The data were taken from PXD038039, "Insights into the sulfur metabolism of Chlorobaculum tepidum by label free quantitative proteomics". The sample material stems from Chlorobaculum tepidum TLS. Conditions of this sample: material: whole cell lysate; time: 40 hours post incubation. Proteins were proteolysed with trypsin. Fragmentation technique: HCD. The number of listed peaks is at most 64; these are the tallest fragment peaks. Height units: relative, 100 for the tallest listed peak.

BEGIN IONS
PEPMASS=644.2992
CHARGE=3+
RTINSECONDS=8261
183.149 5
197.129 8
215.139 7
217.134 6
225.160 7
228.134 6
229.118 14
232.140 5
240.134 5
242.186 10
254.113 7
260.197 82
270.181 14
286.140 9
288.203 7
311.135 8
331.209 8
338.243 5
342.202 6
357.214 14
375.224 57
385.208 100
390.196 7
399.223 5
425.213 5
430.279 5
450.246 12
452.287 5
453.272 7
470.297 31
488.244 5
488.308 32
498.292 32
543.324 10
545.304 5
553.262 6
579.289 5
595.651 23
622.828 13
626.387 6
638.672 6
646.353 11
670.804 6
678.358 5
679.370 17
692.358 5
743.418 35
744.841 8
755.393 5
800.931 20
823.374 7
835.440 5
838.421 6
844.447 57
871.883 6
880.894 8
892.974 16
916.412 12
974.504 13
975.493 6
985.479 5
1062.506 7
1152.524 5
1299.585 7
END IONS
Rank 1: VADAQFFLAETYYNEK with a sodium ion in place of a proton (+21.982 Da) (unlocalised) (prob. 40%) / something unlisted (prob. 60%)
Measured neutral mass: 1929.876 Da
Fragment annotation: 390.196 = y3 | 553.262 = y4 | 1152.524 = y9 | 1299.585 = y10 | 823.374 = y13^2 | 880.894 = y14^2 | 916.412 = y15^2 | 286.140 = b3 | 871.883 = y14-H2O^2